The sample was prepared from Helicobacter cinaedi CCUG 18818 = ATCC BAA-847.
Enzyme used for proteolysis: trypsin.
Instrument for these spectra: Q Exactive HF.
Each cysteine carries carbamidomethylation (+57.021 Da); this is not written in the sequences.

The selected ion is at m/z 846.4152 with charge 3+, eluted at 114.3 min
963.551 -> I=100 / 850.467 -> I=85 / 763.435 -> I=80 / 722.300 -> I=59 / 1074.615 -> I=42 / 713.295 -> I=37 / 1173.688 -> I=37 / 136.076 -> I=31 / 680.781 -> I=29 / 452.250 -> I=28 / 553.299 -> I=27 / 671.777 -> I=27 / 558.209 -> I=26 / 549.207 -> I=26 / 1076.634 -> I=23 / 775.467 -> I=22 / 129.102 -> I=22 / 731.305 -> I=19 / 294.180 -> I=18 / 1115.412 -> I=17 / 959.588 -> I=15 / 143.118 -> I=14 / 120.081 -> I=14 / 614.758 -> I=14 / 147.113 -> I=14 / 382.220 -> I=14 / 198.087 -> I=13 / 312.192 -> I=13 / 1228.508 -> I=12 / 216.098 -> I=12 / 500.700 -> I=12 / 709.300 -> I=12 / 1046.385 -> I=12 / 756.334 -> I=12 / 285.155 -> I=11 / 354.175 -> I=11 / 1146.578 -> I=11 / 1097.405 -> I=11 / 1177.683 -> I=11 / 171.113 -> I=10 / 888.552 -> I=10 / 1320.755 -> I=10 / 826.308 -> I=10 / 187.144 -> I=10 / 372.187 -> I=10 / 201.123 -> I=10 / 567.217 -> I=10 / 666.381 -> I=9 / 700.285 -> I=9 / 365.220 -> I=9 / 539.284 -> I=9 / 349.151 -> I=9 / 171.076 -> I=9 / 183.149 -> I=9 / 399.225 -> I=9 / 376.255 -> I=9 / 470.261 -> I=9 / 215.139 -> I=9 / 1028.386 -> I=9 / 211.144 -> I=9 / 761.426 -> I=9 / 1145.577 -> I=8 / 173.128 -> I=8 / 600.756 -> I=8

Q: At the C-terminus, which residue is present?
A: K (lysine).

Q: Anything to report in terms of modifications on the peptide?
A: The answer is no.

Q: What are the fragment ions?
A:
- 147.113: y1
- 294.180: y2
- 365.220: y3
- 452.250: y4
- 553.299: y5
- 666.381: y6
- 763.435: y7
- 382.220: y7^2+
- 850.467: y8
- 963.551: y9
- 1076.634: y10
- 1177.683: y11
- 826.308: b7
- 567.217: b10^2+
- 680.781: b12^2+
- 731.305: b13^2+
- 129.102: y1-H2O
- 1028.386: b9-H2O
- 1115.412: b10-H2O
- 558.209: b10-H2O^2+
- 1228.508: b11-H2O
- 614.758: b11-H2O^2+
- 671.777: b12-H2O^2+
- 722.300: b13-H2O^2+
- 173.128: int(SL-CO)
- 183.149: int(PL-CO)
- 187.144: int(TI-CO)
- 198.087: int(NT-H2O)
- 201.123: int(SL)
- 211.144: int(PL)
- 215.139: int(TI)
- 216.098: int(NT)
- 312.192: int(PLT)
- 399.225: int(SPLT)
- 470.261: int(PLTSA)
- 120.081: imm F
- 136.076: imm Y

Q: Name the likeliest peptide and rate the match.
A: ESYDGHHGYSLNTILSPLTSAFK [0.99]
Likely co-fragmented peptide: AVNSFVDAISQALTKK (2+), giving b2 171.113, b3 285.155, b4 372.187, y3 376.255, y7 775.467, y8 888.552, y9 959.588, y10 1074.615, y11 1173.688, y12 1320.755